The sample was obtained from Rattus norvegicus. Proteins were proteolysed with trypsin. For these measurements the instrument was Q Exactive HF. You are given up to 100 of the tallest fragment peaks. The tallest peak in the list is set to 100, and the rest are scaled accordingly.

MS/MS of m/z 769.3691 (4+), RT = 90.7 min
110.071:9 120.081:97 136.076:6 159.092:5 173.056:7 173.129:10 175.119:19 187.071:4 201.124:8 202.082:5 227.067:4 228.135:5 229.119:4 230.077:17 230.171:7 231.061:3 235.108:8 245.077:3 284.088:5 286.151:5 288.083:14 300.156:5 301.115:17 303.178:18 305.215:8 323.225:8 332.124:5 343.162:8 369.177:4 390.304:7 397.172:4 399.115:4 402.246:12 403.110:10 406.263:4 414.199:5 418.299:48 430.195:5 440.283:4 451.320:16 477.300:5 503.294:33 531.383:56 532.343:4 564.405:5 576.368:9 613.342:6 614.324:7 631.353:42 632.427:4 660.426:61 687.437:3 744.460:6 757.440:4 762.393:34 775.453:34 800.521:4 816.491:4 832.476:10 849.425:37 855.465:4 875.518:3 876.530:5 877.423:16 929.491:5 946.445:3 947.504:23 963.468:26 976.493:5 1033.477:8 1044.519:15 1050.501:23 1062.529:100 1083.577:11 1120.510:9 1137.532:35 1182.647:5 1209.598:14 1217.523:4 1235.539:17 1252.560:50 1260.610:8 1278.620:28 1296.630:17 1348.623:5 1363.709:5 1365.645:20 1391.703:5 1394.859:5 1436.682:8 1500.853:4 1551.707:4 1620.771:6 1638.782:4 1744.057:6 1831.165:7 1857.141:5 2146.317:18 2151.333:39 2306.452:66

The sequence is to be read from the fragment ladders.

In neutral form, the 4+ precursor at m/z 769.3691 has a mass of 3073.447 Da.

y ladder, read from the C-terminal end, beginning with water plus a proton (19.018):
y1 175.119: +156.101 = R
y2 303.178: +128.059 = Q
y3 402.246: +99.068 = V
y4 503.294: +101.048 = T
y5 631.353: +128.059 = Q
y6 762.393: +131.040 = M
y7 849.425: +87.032 = S
y8 963.468: +114.043 = N
y9 1050.501: +87.033 = S
y10 1137.532: +87.031 = S
y11 1252.560: +115.028 = D
y12 1365.645: +113.085 = L/I
y13 1436.682: +71.037 = A
y14 1551.707: +115.025 = D
Last y ion to whole peptide (MH+): 1522.75 = an open gap

b ions read from the N-terminal end; the starting point is a proton (1.007):
b1 418.299: +417.292 = L/I with the terminal +304.21
b2 531.383: +113.084 = L/I
b3 660.426: +129.043 = E
b4 775.453: +115.027 = D
b5 832.476: +57.023 = G
b6 947.504: +115.028 = D
b7 1062.529: +115.025 = D
b8 1209.598: +147.069 = F
b9 1296.630: +87.032 = S
b? 1638.782: +342.152 = an open gap

Given the precursor mass, the b ion at 1296.630 and the y ion at 1551.707 break bonds that are 227.12 apart: a gap, perhaps A + R, or L/I + N, or Q + V

Sequence with mass gaps: [+304.2071]-LLEDGDDFS(227.12 Da)DALDSSNSMQTVQR. Mass does not tell L from I, so L stands for either.

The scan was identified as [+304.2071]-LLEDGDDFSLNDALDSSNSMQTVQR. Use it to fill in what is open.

Gap 227.12 -> LN (227.127)
The peptide's calculated mass is 3073.447 Da.

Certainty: near certain
Fragment matches: {"120.081": "Imm-F", "173.056": "DG internal", "173.129": "SL-CO internal", "175.119": "y1", "187.071": "DA internal", "201.124": "SL internal", "202.082": "SN internal", "227.067": "ED-H2O internal", "228.135": "LN internal", "229.119": "LD internal", "230.077": "ND internal", "231.061": "DD internal", "235.108": "FS internal", "245.077": "ED internal", "286.151": "y2-NH3", "288.083": "DGD internal", "300.156": "DAL internal", "301.115": "NDA internal", "303.178": "y2", "305.215": "intact tag", "343.162": "LND internal", "390.304": "a1", "402.246": "y3", "403.110": "DGDD internal", "414.199": "LNDA internal", "418.299": "b1", "430.195": "SLND internal", "503.294": "y4", "531.383": "b2", "613.342": "y5-H2O", "614.324": "y5-NH3", "631.353": "y5", "632.427": "a3", "660.426": "b3", "757.440": "b4-H2O", "762.393": "y6", "775.453": "b4", "832.476": "b5", "849.425": "y7", "929.491": "b6-H2O", "946.445": "y8-NH3", "947.504": "b6", "963.468": "y8", "1033.477": "y9-NH3", "1044.519": "b7-H2O", "1050.501": "y9", "1062.529": "b7", "1120.510": "y10-NH3", "1137.532": "y10", "1209.598": "b8", "1235.539": "y11-NH3", "1252.560": "y11", "1278.620": "b9-H2O", "1296.630": "b9", "1348.623": "y12-NH3", "1365.645": "y12", "1391.703": "b10-H2O", "1436.682": "y13", "1551.707": "y14", "1620.771": "b12-H2O", "1638.782": "b12"}